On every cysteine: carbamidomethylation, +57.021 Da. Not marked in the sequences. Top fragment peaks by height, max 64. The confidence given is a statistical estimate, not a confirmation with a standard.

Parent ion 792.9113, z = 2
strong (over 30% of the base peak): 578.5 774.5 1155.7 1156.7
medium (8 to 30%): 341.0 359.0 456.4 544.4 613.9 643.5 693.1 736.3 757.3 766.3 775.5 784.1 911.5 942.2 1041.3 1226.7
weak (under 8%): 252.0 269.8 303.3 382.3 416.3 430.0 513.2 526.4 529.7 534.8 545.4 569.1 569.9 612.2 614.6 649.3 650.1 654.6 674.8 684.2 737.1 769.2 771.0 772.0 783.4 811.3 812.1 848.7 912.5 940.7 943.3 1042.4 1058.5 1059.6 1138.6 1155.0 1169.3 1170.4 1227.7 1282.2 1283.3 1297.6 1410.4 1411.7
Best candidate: [+42.0106]-ASSAAPFHMVQIQR [high]
Mods: acetylation on the N-terminus; Monoisotopic mass: 1583.7878 Da; Share of listed intensity explained: 83%
Interpreted peaks:
ion	m/z
y2	303.3
b4-H2O	341.0
b4	359.0
y3	416.3
b5	430.0
y7²⁺	456.4
y4-H2O	526.4
y8²⁺	529.7
y4	544.4
y4 M+1	545.4
y9²⁺	578.5
y10²⁺	613.9
y5	643.5
y11²⁺	649.3
y12²⁺	693.1
y13²⁺	736.3
y6-NH3	757.3
y6	774.5
y6 M+1	775.5
a8	783.4
p-H2O²⁺	784.1
b8	811.3
y7	911.5
y7 M+1	912.5
b9	942.2
b9 M+1	943.3
b10	1041.3
b10 M+1	1042.4
y8	1058.5
y8 M+1	1059.6
y9-NH3	1138.6
y9	1155.7
y9 M+1	1156.7
y10	1226.7
y10 M+1	1227.7
y11	1297.6

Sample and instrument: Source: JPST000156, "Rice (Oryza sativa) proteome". In terms of species, the sample is from Oryza sativa. Experimental condition: material: undifferentiated cultured cells; extract: tryptic digest; fraction: IEF fraction 5. Proteins were digested with trypsin. Instrument: LTQ Orbitrap. Low-resolution MS/MS; allow 0.5 m/z on fragment masses.